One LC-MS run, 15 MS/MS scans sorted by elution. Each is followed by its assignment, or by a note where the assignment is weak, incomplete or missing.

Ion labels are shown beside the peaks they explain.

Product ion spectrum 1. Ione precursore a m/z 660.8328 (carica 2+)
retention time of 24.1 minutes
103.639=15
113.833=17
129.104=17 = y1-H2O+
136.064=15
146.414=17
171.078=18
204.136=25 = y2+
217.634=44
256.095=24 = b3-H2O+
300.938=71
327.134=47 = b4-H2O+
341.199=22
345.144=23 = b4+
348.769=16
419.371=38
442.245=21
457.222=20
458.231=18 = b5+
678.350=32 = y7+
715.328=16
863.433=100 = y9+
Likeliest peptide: GESAIGQSQTGTGK (probable, 90%)
Modifications: none | Matched intensity: 46%

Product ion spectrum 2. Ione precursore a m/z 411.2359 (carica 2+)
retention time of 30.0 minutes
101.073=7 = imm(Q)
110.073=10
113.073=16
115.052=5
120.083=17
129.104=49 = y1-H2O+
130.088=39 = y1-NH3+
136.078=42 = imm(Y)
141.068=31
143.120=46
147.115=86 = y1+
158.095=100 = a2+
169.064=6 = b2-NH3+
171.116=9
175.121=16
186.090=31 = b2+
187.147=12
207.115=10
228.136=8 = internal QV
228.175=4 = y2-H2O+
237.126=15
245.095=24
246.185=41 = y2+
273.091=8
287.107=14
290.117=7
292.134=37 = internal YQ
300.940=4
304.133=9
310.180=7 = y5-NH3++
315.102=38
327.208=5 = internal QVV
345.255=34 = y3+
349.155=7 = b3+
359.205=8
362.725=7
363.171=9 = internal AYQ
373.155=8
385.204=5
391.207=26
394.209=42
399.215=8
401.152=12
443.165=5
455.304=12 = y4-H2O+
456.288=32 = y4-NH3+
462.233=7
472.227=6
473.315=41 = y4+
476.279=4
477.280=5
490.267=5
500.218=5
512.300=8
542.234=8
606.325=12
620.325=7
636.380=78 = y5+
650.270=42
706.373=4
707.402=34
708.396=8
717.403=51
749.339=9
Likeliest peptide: NAYQVVK (confident, 99%)
Modifications: none | Matched intensity: 52%

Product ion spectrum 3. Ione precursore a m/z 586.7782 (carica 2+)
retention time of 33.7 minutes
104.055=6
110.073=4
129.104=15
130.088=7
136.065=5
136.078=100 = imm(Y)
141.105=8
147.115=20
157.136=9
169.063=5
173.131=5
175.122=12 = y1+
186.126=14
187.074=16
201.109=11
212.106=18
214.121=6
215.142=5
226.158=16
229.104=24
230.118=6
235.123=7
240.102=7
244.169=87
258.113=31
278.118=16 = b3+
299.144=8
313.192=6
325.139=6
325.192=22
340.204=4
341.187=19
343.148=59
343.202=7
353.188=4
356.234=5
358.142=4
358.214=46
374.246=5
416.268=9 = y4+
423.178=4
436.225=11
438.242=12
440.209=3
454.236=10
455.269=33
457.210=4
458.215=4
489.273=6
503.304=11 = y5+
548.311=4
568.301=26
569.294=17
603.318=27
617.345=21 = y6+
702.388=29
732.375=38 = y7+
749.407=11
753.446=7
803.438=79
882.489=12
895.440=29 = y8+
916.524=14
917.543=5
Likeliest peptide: GGYYDNSGALR (confident, 99%)
Modifications: none | Matched intensity: 22%
Probably mixed in: EGAITVNDQVK, 2+, precursor 587.32. Ions: y1+ 147.115, b2+ 187.074, b3+ 258.113, y3+ 374.246, y4+ 489.273, y5+ 603.318, y6+ 702.388, y7+ 803.438, y8+ 916.524

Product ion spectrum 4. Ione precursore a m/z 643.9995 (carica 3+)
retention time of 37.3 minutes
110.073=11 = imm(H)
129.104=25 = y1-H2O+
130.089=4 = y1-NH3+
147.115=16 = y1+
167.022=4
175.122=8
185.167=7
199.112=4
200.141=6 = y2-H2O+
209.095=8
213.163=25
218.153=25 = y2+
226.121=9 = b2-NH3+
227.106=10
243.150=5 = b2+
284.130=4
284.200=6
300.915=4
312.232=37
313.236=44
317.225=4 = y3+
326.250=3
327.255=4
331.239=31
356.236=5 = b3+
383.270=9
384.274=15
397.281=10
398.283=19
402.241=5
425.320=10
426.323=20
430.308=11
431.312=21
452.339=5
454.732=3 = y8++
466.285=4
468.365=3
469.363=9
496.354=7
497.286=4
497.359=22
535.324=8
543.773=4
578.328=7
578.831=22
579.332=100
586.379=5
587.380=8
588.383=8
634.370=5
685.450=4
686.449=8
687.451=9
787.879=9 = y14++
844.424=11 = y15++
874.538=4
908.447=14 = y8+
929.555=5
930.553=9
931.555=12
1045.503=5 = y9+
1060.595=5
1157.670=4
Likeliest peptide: NKLDETAIHPESYDVAK (probable, 90%)
Modifications: none | Matched intensity: 20%

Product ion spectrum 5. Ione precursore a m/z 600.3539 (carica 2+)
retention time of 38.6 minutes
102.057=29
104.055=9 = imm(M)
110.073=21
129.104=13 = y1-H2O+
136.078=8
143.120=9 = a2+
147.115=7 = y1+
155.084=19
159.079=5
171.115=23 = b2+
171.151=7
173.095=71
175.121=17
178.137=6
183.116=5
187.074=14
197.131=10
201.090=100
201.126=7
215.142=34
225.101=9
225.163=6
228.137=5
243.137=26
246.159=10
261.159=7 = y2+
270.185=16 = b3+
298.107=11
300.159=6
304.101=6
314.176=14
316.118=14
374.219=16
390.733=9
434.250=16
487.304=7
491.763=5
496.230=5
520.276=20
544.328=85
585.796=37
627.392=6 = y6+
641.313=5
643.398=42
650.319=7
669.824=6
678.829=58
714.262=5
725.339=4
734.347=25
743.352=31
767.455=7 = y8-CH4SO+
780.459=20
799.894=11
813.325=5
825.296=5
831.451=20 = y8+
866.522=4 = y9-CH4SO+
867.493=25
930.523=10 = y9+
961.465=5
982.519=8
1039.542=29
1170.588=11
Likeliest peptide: VAVVGM[Oxidation]GPIVNK (probable, 90%)
Modifications: oxidation on M6 | Matched intensity: 12%
Probably mixed in: AEIEGEMGDSHVGLQAR, 3+, precursor 600.29. Ions: y1+ 175.121, b2+ 201.090, y2+ 246.159, b3+ 314.176, y3+ 374.219, y4+ 487.304, y5+ 544.328, y6+ 643.398, y7+ 780.459, y8+ 867.493, y9+ 982.519, y10+ 1039.542, y11+ 1170.588

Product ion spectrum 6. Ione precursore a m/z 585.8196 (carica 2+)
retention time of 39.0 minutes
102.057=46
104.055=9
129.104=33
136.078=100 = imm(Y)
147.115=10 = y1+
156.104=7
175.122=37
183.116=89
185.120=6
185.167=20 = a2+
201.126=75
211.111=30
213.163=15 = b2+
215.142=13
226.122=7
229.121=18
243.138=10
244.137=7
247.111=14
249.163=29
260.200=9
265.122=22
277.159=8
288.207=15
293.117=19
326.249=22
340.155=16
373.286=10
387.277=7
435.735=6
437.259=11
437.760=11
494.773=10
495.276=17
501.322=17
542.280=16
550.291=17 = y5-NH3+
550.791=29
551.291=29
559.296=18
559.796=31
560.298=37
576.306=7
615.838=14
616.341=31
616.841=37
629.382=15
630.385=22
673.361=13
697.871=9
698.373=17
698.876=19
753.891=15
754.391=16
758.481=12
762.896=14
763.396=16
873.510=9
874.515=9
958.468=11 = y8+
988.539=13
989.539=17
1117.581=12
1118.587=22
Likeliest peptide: VINNYGYLSK (possible, 60%)

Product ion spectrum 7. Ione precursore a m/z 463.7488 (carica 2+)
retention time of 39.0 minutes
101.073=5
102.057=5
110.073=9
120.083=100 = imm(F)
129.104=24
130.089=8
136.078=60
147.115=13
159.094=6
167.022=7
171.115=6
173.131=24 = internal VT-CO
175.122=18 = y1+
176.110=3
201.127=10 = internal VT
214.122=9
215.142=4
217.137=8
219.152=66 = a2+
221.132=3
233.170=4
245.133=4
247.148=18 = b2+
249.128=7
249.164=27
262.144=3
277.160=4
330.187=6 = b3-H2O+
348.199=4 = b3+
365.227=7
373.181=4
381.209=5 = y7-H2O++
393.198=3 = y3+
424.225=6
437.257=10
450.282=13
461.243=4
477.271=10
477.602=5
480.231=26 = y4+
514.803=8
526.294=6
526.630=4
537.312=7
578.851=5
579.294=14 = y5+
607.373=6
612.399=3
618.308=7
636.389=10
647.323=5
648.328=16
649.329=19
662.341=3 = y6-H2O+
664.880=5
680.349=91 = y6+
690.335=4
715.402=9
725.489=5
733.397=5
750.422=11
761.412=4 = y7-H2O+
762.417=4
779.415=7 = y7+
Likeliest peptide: FVTVSSMR (confident, 99%)
Modifications: none | Matched intensity: 49%

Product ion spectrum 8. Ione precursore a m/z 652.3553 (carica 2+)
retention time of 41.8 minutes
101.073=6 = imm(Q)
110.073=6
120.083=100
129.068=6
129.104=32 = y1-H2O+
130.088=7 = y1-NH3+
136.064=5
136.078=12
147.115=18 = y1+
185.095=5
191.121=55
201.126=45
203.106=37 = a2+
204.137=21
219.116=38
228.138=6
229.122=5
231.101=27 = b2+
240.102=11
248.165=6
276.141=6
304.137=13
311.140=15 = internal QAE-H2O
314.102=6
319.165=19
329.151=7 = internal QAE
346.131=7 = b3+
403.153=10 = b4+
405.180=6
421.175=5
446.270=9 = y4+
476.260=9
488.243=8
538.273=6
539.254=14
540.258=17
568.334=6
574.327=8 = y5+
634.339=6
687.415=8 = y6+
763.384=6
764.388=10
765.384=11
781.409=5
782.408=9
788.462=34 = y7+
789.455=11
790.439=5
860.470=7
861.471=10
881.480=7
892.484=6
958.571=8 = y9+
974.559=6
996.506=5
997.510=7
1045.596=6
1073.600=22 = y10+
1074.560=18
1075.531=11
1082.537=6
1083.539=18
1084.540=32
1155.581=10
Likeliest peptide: TEDGITIQAEVK (probable, 90%)
Modifications: none | Matched intensity: 28%

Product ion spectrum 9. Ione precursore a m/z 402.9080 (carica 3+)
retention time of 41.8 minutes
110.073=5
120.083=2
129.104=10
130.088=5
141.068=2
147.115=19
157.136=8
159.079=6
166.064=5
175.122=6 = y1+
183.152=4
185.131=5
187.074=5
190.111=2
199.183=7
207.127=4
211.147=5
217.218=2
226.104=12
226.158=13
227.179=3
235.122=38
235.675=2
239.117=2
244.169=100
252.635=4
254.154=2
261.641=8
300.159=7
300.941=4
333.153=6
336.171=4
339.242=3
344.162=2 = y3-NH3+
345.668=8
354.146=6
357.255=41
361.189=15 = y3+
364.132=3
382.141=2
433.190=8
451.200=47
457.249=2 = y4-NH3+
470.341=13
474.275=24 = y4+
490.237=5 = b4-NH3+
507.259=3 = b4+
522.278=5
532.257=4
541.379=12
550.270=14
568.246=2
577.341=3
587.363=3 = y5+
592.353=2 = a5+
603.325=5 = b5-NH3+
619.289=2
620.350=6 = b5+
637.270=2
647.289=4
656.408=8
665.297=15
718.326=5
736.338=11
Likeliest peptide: KTYNLLIGER (probable, 90%)
Modifications: none | Matched intensity: 13%

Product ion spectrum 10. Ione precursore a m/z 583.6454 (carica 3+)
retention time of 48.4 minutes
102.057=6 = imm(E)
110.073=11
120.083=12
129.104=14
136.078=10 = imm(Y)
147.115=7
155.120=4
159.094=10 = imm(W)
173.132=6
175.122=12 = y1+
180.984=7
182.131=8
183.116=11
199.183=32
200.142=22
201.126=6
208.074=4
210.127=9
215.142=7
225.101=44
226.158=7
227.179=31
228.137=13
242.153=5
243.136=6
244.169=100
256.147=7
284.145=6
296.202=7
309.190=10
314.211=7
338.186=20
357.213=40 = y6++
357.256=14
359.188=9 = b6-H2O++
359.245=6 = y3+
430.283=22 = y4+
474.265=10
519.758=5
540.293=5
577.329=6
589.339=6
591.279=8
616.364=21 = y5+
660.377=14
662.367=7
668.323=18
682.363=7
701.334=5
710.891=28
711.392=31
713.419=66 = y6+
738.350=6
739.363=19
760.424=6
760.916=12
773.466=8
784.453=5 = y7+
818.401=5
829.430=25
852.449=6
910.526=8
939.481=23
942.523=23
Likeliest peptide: TNKYIDETAPWALAR (probable, 90%)
Modifications: none | Matched intensity: 22%
Probably mixed in: QVVPGDQLHLAAEITR, 3+, precursor 583.00. Ions: b2+ 228.137, y5+ 589.339, y6+ 660.377, y7+ 773.466, y8+ 910.526

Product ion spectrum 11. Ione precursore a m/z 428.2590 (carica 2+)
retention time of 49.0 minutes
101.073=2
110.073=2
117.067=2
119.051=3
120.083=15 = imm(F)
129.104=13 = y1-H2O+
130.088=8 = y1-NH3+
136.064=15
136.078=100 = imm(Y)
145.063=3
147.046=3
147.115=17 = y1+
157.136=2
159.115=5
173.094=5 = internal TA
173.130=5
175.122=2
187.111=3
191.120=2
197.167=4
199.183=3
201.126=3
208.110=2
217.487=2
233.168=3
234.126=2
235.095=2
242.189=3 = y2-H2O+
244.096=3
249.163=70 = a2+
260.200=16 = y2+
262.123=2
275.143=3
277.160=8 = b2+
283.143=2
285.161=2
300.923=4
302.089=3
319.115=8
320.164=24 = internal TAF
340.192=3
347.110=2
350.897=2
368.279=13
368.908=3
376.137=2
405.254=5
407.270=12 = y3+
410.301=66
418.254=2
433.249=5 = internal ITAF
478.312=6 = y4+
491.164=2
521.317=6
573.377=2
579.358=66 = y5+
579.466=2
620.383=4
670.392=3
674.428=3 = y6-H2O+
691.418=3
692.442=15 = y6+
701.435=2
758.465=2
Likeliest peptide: YITAFLK (confident, 99%)
Modifications: none | Matched intensity: 64%

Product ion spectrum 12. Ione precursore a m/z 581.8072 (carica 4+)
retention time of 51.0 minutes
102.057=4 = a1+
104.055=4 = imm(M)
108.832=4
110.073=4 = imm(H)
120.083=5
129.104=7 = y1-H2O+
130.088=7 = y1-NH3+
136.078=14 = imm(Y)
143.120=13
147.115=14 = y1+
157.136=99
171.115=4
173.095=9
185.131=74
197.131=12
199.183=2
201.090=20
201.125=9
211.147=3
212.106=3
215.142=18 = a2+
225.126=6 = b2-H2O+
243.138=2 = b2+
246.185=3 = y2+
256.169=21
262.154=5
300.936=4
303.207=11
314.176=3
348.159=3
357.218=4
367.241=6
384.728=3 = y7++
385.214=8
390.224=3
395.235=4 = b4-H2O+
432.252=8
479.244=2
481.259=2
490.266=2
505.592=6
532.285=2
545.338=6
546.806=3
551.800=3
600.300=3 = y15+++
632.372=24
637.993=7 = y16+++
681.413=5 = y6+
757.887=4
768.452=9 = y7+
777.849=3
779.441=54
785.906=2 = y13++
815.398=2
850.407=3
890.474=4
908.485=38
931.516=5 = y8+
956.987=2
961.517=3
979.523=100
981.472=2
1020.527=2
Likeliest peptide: ELGLLNNHIEEMYSGHQLVK (probable, 90%)
Modifications: none | Matched intensity: 17%
Probably mixed in: ALAEFSIEGVK, 2+, precursor 582.33. Ions: b2+ 185.131, b3+ 256.169, y3+ 303.207, b4+ 385.214, y4+ 432.252, b5+ 532.285, y5+ 545.338, y6+ 632.372, y7+ 779.441, y8+ 908.485, y9+ 979.523

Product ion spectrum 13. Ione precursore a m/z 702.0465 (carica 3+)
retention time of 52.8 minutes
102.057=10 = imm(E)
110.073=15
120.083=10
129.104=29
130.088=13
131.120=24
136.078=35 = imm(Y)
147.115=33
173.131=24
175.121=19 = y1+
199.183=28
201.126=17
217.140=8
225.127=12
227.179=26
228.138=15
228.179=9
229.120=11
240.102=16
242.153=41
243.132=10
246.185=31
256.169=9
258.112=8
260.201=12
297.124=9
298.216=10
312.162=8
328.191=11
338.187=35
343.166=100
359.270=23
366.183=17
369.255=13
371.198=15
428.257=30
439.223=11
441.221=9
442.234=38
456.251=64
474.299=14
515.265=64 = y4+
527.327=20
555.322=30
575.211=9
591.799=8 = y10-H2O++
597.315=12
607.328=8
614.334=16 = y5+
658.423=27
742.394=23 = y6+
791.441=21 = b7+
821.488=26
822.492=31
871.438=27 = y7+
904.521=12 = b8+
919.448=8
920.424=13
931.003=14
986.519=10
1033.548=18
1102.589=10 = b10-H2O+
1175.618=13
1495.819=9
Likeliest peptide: KYIESAVIESIEQVPNER (probable, 90%)
Modifications: none | Matched intensity: 19%
Probably mixed in: IQVEHPVTEM[Oxidation]VYGIDLIK, 3+, precursor 700.71. Ions: y1+ 147.115, b2+ 242.153, y2+ 260.201, b5+ 607.328, y6+ 658.423, y7+ 821.488, b9+ 1033.548

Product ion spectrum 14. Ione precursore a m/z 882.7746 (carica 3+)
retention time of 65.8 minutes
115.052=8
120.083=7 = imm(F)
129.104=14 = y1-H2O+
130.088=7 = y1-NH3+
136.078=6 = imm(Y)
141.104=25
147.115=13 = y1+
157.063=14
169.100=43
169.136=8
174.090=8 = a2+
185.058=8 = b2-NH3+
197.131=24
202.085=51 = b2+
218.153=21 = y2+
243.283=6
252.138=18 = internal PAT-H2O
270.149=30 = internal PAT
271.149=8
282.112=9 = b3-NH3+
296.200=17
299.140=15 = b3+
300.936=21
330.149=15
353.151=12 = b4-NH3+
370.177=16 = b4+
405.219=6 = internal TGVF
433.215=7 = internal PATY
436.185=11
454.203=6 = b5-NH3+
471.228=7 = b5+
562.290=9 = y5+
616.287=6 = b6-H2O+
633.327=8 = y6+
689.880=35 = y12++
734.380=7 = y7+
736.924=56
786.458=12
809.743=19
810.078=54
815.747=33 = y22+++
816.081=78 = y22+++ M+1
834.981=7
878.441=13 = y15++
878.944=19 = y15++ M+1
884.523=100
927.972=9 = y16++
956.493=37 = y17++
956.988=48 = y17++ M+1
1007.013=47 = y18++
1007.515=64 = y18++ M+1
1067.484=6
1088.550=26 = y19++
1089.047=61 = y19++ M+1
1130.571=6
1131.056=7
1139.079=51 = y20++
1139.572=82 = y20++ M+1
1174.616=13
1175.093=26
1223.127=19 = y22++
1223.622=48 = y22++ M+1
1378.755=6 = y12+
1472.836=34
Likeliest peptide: SNPATYTGVFDDIRDLFTATNEAK (confident, 99%)
Modifications: none | Matched intensity: 64%

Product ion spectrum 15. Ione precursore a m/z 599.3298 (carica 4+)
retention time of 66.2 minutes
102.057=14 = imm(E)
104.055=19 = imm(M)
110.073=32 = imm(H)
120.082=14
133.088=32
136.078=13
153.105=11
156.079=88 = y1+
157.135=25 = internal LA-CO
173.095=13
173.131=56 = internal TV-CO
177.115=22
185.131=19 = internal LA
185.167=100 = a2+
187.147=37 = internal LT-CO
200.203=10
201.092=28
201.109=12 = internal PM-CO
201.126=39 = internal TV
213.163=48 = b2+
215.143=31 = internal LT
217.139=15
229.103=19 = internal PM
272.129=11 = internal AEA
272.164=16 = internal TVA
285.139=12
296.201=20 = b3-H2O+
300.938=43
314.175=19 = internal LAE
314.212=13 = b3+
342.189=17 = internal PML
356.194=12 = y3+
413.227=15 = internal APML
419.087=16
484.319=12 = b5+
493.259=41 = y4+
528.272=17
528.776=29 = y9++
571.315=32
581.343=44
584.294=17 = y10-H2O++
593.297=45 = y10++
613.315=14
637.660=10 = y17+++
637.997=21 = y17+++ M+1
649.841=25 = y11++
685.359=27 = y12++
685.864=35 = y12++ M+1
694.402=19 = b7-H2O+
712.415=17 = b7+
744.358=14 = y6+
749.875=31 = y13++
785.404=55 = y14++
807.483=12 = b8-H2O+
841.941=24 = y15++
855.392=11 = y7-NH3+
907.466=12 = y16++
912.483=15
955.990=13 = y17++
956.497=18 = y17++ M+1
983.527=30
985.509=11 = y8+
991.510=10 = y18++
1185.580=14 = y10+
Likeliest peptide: VLTVAPMLAEAIEAIQNHHSIH (confident, 99%)
Modifications: none | Matched intensity: 76%

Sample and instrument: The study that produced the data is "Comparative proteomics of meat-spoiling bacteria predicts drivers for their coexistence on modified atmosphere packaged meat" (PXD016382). Recorded for this sample: material: bacterial cells; medium: meat simulation medium; time: exponential growth phase. Peptides were produced with trypsin as the protease. Instrument: Q Exactive HF-X (fragmentation by HCD).